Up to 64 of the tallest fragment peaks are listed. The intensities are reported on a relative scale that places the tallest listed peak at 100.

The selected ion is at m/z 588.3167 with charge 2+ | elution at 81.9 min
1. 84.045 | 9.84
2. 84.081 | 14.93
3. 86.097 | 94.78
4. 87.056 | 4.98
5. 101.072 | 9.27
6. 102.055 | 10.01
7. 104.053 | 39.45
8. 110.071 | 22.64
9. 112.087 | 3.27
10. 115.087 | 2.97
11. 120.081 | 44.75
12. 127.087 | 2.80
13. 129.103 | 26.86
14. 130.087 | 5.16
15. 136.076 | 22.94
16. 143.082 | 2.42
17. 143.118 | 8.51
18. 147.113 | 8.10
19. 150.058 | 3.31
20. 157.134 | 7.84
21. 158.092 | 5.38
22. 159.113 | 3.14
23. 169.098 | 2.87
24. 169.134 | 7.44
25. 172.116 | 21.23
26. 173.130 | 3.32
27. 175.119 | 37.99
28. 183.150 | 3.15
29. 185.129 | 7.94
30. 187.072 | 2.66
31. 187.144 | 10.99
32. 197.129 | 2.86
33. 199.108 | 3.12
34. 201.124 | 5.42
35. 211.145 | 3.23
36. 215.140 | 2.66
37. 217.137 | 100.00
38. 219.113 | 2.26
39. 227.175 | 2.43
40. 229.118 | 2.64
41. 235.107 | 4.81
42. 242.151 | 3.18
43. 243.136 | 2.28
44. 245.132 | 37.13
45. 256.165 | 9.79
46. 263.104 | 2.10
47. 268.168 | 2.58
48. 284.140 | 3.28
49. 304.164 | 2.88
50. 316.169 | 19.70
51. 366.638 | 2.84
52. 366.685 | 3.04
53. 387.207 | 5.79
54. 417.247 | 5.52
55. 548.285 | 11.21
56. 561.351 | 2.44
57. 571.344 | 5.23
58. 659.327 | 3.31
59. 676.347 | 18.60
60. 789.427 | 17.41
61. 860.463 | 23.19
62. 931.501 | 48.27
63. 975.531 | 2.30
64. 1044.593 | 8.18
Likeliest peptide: MLAALQMLER
Confidence in the match: almost certain
Close rivals: none close
Modified residues: none
Elemental formula: C50H90N14O14S2
Calculated mass: 1174.6202 Da
Intensity explained: 67%
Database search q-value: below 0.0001
Protein match: Sigma-54 dependent DNA-binding response regulator (MXAN_4785, Q1D326)
Position in protein: 148-157
Taxon: Myxococcus xanthus
Matched peaks: {"84.045": "imm E-H2O", "86.097": "imm L/I", "101.072": "imm Q", "102.055": "imm E", "104.053": "imm M", "112.087": "imm R-NH3", "115.087": "AA-CO internal", "143.082": "AA internal", "157.134": "LA-CO internal", "158.092": "y1-NH3", "175.119": "y1", "185.129": "LA internal", "215.140": "LE-CO internal", "217.137": "a2", "242.151": "LQ internal", "243.136": "LE internal", "245.132": "b2", "256.165": "LAA internal", "304.164": "y2", "316.169": "b3", "387.207": "b4", "417.247": "y3", "548.285": "y4", "659.327": "y5-NH3", "676.347": "y5", "789.427": "y6", "860.463": "y7", "931.501": "y8", "1044.593": "y9"}

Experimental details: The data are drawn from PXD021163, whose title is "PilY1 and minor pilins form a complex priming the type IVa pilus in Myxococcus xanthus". The sample derives from Myxococcus xanthus DK 1622. Digestion of the proteins employed trypsin. Which instrument? Q Exactive.